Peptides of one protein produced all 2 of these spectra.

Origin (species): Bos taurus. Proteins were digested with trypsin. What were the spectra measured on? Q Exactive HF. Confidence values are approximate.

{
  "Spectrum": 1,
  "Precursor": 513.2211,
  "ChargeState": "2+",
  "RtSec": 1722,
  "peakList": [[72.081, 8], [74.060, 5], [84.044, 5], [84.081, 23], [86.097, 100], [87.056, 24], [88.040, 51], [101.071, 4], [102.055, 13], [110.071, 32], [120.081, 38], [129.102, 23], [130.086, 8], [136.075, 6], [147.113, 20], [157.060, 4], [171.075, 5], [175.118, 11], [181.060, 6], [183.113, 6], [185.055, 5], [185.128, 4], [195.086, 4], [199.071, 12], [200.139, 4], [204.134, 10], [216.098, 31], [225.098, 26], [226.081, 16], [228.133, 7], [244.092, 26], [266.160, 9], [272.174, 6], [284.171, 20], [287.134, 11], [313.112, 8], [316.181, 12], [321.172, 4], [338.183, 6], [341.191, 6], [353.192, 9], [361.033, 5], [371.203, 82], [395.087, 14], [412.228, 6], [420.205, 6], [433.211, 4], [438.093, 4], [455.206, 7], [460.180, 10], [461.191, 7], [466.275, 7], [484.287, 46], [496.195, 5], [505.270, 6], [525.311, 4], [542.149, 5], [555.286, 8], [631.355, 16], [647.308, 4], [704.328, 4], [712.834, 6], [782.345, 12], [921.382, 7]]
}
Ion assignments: {"86.097": "Imm-L/I", "371.203": "y3", "484.287": "y4", "120.081": "Imm-F", "110.071": "Imm-H", "216.098": "a2", "225.098": "int. SH", "244.092": "b2", "87.056": "a1", "129.102": "y1-H2O", "84.081": "Imm-K-NH3", "284.171": "y2", "147.113": "y1", "226.081": "b2-H2O", "631.355": "y5", "395.087": "b3", "102.055": "Imm-E", "782.345": "y6", "316.181": "y5 2+", "266.160": "y2-H2O", "353.192": "y3-H2O", "130.086": "y1-NH3", "466.275": "y4-H2O", "338.183": "int. LSH", "542.149": "b4", "84.044": "Imm-E-H2O"}
Suggested sequence: NEC[+47.9847]FLSHK
Confidence in the match: 0.90

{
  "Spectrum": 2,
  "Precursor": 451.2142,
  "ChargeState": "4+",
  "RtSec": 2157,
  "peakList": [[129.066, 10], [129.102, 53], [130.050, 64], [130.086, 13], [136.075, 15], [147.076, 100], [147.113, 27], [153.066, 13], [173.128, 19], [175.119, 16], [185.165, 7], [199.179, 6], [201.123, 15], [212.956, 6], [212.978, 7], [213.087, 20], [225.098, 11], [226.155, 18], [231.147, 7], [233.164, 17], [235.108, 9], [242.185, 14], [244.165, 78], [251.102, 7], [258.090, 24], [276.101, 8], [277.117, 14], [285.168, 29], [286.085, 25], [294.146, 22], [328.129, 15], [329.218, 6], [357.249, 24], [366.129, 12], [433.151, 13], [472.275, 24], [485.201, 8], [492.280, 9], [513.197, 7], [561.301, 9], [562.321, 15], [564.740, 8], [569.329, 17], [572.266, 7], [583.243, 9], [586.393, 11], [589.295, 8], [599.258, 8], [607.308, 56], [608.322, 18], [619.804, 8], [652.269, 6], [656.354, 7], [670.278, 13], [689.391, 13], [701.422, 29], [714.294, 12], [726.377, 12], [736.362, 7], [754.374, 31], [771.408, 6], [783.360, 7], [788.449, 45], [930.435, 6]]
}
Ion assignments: {"244.165": "y2", "129.102": "y1-H2O", "285.168": "y5 2+", "147.113": "y1", "286.085": "b2-H2O", "357.249": "y3", "472.275": "y4", "226.155": "y2-H2O", "569.329": "y5", "130.086": "y1-NH3", "433.151": "b3-H2O", "714.294": "b12-H2O 2+", "564.740": "b9-H2O 2+", "619.804": "y11 2+", "276.101": "a2", "656.354": "y6"}
Suggested sequence: EC[+71.0371]FLSHKDDSPDLPK
Confidence in the match: 0.99

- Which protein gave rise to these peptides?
  Albumin (ALB, P02769).

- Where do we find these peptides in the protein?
  NECFLSHK (123-130), ECFLSHKDDSPDLPK (124-138).

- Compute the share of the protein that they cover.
  Coverage 3% (16/607 residues).